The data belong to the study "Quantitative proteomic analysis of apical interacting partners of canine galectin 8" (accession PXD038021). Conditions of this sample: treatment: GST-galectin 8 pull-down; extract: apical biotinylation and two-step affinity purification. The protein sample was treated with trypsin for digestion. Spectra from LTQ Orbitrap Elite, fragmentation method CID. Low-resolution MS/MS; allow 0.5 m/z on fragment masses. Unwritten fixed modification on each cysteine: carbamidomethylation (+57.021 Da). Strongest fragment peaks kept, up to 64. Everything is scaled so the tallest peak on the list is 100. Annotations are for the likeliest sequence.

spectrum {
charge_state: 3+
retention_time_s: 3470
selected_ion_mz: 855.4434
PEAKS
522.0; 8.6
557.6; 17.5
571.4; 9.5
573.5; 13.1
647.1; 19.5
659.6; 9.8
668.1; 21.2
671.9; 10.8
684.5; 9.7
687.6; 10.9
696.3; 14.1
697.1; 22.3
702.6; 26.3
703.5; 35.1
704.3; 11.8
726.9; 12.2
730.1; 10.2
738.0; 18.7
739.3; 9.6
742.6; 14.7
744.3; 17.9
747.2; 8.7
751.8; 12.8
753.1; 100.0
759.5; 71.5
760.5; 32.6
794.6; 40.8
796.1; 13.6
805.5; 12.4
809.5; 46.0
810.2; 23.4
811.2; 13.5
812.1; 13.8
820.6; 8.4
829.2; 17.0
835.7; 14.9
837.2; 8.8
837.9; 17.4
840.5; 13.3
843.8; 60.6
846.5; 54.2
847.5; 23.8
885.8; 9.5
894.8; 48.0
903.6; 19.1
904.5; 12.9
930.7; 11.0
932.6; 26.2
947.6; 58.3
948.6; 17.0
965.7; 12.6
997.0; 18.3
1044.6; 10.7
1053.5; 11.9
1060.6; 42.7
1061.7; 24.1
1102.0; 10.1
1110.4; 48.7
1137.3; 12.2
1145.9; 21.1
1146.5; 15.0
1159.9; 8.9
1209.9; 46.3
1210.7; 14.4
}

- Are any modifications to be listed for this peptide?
  No, nothing to report.

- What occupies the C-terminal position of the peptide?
  It is lysine (K).

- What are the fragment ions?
  y5 573.5; y7 +GE 759.5; y8 +S 846.5; y9 +T 947.6; y10 +L 1060.6; b8 932.6; b11(2+) +ICE 668.1; b12(2+) +A 703.5; b13(2+) +V 753.1; b14(2+) +L 809.5; b16(2+) +TS 903.6; b19(2+) +GEN 1053.5; b20(2+) +L 1110.4; b21(2+) +A 1145.9; b22(2+) +Q 1209.9; b16-H2O(2+) 894.8; y8+i 847.5; y9+i 948.6; y10+i 1061.7

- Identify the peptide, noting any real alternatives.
  IPQSHIQQICEAVLTSGENLAQK
P(correct): 99%